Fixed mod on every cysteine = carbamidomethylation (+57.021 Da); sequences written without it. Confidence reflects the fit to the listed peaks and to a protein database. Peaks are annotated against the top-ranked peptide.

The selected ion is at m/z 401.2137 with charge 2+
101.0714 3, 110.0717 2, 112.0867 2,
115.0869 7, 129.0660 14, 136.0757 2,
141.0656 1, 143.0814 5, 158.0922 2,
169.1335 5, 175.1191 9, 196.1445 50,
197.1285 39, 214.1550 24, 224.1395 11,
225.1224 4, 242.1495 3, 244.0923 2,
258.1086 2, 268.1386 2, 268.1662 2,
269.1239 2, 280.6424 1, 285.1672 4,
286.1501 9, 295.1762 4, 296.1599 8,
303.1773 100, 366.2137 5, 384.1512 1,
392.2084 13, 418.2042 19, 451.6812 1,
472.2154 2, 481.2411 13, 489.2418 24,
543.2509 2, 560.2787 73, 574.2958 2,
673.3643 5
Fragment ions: {"175.12": "y1", "303.18": "y2", "418.20": "y3", "489.24": "y4", "560.28": "y5", "280.64": "y5++", "673.36": "y6", "242.15": "b2", "158.09": "y1-NH3", "285.17": "y2-H2O", "286.15": "y2-NH3", "472.22": "y4-NH3", "543.25": "y5-NH3", "224.14": "b2-H2O", "225.12": "b2-NH3", "295.18": "b3-H2O", "296.16": "b3-NH3", "366.21": "b4-H2O", "481.24": "b5-H2O", "101.07": "a1", "214.16": "a2", "392.21": "precursor-H2O++", "115.09": "AA-CO internal", "143.08": "AA internal", "244.09": "DQ internal", "258.11": "AAD internal", "112.09": "imm R-NH3"}
Peptide candidates:
1. QIAADQR (0.99)
Elemental formula: C32H56N12O12
Calculated monoisotopic mass: 800.4141 Da
Matched intensity: 74%
Cleavages seen: 6 of 6
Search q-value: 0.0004
Order not shown by the fragments: none

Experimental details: Digestion: trypsin. Setup: Q Exactive, HCD.